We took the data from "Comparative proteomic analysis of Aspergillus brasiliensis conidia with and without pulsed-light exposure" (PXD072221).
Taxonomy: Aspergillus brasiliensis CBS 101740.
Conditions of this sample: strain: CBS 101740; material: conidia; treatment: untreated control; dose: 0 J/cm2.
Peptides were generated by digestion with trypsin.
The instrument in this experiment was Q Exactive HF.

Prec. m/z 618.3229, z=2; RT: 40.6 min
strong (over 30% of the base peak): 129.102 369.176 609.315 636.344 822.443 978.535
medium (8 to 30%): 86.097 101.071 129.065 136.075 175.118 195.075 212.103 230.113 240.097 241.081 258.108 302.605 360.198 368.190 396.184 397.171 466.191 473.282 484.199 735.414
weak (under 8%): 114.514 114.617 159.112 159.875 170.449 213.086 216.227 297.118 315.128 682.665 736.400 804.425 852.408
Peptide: QEGVSVYLGGAR
Conf.: almost certain
Modifications: none
Calculated mass: 1234.6306 Da
Precursor error: +0.5 ppm
Intensity explained: 72%
Backbone bonds with an ion: 8 of 11
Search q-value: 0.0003
Source protein: aldehyde dehydrogenase (NAD(+)) (ASPBRDRAFT_33923, A0A1L9U790)
Protein positions: 355-366
Organism: Aspergillus brasiliensis
Order not shown by the fragments: Q1-E2, G9-A11
Marked peaks:
Imm-L/I: 86.10
a1: 101.07
int(GA): 129.07
Imm-Y: 136.08
y1: 175.12
a2: 230.11
b2-H2O: 240.10
b2-NH3: 241.08
b2: 258.11
b3-H2O: 297.12
b3: 315.13
y4: 360.20
b4-H2O: 396.18
b4-NH3: 397.17
y5: 473.28
b5-NH3: 484.20
precursor-H2O++: 609.32
y6: 636.34
y7: 735.41
y8: 822.44
y10: 978.54